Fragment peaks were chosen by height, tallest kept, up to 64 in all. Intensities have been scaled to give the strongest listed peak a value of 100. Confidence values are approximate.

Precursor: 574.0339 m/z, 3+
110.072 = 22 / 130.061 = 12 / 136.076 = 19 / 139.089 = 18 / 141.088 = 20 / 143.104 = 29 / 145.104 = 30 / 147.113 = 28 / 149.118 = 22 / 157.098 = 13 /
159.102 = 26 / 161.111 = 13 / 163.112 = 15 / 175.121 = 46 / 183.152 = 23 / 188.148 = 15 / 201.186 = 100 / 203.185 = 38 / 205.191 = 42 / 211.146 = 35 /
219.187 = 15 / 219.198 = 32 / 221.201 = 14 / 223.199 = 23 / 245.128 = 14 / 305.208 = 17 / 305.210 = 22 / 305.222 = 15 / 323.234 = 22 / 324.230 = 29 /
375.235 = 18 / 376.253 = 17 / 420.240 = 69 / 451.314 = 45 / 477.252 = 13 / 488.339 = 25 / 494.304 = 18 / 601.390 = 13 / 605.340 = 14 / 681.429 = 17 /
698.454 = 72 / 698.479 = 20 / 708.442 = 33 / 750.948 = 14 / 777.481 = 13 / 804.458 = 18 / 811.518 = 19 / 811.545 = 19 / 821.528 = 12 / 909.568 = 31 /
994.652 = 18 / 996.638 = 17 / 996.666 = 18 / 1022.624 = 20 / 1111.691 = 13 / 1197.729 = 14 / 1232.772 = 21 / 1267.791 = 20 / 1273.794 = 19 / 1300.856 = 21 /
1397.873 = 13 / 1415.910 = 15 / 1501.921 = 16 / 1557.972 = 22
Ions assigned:
y_1 175.121
y_2-17 245.128
whole tag 305.210
LPL internal 324.230
y_3 375.235
b_1 420.240
b_2 477.252
y_6-17 681.429
y_6 698.454
y_7 811.545
b_3 909.568
b_6 1232.772
y_9 1300.856
Suggested sequence: [iTRAQ8plex]-DGK[iTRAQ8plex]LPLLLSR
P(correct): 0.99
Modified residues: an iTRAQ 8-plex tag on the N-terminus and an iTRAQ 8-plex tag on K3 | Chemical formula: C64[13C]14H138N20[15N]2O20 | Calculated mass: 1719.0868 Da | Error: -4.0 ppm | Share of listed intensity explained: 26% | Backbone bonds with an ion: 7 of 9 | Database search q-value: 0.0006 | From protein: Cytosolic purine 5'-nucleotidase (NT5C2, A0ABI7W0A3) | Precursor neutral mass: 1719.080 Da | Stretches of unproven order: P5-L6, L8-S9

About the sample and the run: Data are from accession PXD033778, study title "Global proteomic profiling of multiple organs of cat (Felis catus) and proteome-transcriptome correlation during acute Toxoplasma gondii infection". The sample material stems from Felis catus. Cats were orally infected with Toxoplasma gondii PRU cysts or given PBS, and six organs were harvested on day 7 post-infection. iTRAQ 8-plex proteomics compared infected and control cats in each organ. Conditions of this sample: time: 7 days post-infection. Digestion was done with trypsin. The instrument used was TripleTOF 5600.